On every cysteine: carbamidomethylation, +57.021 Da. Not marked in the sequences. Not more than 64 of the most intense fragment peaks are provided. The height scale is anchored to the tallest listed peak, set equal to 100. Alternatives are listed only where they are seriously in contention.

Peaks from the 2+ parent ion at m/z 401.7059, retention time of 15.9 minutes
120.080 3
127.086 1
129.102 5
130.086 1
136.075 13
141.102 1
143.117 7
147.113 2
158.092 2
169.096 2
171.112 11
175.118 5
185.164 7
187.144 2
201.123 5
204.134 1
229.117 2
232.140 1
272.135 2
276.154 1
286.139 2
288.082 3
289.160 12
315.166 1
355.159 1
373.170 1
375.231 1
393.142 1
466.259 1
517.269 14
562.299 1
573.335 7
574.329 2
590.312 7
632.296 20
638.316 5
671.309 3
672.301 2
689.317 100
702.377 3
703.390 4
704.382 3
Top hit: IGDDLGGR - very high, 99%
Modifications: none | Molecular formula: C32H55N11O13 | Calculated monoisotopic mass: 801.3981 Da | Precursor error: -1.0 ppm | Intensity explained: 70% | Cleavages seen: 6 of 7 | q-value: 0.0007 | Protein match: Peptide-N(4)-(N-acetyl-beta-glucosaminyl)asparagine amidase (png-1, Q9TW67) | Protein's organism: Caenorhabditis elegans
Peak assignments: 175.118 [y1 +R] | 232.140 [y2 +G] | 289.160 [y3 +G] | 517.269 [y5 +DL] | 632.296 [y6 +D] | 689.317 [y7 +G] | 171.112 [b2 +IG] | 286.139 [b3 +D] | 158.092 [y1-17] | 272.135 [y3-17] | 671.309 [y7-18] | 143.117 [a2] | 201.123 [int(DL-28)] | 229.117 [int(DL)] | 288.082 [int(GDD)]

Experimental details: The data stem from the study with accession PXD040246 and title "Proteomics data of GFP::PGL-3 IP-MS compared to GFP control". Sample origin: Caenorhabditis elegans. The sample: material: embryos; treatment: heat stress (26 °C); extract: GFP-Trap immunoprecipitation. The enzyme used for digestion was trypsin. Spectra were acquired by HCD fragmentation; the instrument was Orbitrap Exploris 480.